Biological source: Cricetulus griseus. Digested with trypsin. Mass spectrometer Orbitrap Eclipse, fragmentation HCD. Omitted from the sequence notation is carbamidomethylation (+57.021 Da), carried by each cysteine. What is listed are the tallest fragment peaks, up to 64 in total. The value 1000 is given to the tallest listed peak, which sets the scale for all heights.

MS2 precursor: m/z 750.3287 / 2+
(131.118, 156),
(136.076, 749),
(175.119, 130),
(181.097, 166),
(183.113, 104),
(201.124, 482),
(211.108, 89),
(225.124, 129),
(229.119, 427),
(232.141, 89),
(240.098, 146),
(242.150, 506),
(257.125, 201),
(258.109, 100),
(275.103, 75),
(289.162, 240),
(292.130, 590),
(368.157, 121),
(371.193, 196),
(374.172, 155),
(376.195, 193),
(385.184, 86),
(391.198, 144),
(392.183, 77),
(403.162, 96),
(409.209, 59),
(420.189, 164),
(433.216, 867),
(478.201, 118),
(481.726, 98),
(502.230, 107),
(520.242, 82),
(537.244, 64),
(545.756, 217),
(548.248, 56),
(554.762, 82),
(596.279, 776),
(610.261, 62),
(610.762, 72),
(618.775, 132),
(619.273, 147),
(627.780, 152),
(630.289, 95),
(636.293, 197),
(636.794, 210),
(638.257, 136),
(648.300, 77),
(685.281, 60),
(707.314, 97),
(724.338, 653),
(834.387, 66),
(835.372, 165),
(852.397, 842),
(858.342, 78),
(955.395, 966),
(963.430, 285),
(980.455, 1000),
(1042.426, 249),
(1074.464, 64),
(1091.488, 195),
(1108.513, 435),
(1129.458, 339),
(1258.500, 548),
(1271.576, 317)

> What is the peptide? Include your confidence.
- LQESSPGYSCSER (prob. 99%)

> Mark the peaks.
136.076 (imm. Y) | 175.119 (y1) | 225.124 (b2-NH3) | 242.150 (b2) | 371.193 (b3) | 374.172 (y3-NH3) | 391.198 (y3) | 478.201 (y8^2) | 638.257 (y5) | 858.342 (y7) | 955.395 (y8) | 1042.426 (y9) | 1129.458 (y10) | 1258.500 (y11)

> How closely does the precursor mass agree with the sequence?
Expected m/z 750.3252; deviation +4.7 ppm.

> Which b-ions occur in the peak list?
b2 and b3.